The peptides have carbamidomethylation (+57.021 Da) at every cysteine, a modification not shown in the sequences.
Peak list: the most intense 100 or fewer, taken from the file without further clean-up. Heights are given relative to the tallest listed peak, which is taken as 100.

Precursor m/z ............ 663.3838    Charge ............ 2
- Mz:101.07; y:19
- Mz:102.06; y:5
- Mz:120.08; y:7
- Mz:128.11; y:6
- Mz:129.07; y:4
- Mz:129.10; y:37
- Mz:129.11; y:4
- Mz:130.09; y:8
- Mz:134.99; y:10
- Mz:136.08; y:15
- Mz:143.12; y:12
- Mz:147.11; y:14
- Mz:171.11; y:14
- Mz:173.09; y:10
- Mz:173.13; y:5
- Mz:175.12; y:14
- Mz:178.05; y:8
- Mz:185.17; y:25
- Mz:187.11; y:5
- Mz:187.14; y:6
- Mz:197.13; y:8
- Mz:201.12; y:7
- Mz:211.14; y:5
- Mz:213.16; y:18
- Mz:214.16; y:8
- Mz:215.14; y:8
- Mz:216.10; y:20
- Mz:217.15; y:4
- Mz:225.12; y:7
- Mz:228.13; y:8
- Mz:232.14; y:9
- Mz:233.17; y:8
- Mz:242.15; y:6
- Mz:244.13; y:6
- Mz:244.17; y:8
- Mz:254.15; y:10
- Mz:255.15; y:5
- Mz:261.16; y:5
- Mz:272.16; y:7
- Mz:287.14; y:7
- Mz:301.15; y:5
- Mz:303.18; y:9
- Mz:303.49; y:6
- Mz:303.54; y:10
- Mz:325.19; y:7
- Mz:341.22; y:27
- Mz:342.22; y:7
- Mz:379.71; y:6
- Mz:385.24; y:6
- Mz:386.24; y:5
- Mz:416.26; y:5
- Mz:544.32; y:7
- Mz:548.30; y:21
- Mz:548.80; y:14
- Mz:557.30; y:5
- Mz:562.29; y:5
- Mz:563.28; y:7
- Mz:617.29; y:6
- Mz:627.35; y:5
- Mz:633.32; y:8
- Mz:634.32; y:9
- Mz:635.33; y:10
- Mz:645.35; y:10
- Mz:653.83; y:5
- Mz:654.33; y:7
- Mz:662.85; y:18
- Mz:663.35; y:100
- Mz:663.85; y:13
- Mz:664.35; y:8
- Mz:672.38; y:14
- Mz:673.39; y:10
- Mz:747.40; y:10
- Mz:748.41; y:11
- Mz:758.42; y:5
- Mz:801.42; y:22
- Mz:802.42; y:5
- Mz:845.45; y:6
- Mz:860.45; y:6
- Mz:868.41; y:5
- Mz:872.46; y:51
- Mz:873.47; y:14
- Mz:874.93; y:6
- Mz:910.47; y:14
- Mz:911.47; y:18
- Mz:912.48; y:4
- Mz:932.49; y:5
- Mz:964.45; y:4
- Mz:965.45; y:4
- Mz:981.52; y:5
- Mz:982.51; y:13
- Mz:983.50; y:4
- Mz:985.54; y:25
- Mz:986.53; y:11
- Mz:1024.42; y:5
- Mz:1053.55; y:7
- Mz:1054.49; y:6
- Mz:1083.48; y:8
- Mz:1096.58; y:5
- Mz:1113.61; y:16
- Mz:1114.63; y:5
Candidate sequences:
* LVQIAEQQLAGR 0.99
Modified residues: none; Molecular formula: C57H100N18O18; Precursor error: +5.1 ppm; Share of listed intensity explained: 33%; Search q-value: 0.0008; Observed mass: 1324.753 Da
Fragment matches: 101.07 -> immonium Q, 102.06 -> immonium E, 129.11 -> immonium R, 175.12 -> y(1)+, 185.17 -> a(2)+, 213.16 -> b(2)+, 232.14 -> y(2)+, 242.15 -> internal LAG, 303.18 -> y(3)+, 341.22 -> b(3)+, 342.22 -> b(3)+ 13C, 416.26 -> y(4)+, 544.32 -> y(5)+, 548.30 -> y(10)-H2O++, 548.80 -> y(10)-H2O++ 13C, 557.30 -> y(10)++, 672.38 -> y(6)+, 673.39 -> y(6)+ 13C, 801.42 -> y(7)+, 802.42 -> y(7)+ 13C, 872.46 -> y(8)+, 985.54 -> y(9)+, 986.53 -> y(9)+ 13C, 1096.58 -> y(10)-NH3+, 1113.61 -> y(10)+

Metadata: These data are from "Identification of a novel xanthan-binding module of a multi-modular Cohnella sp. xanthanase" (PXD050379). Source species: Cohnella sp. Recorded for this sample: strain: 56 VKM B-36720; genome: JAZDQE000000000; material: culture supernatant (secretome); extract: in-gel tryptic digest. Digested with trypsin. Instrument and fragmentation method: Q Exactive HF, HCD.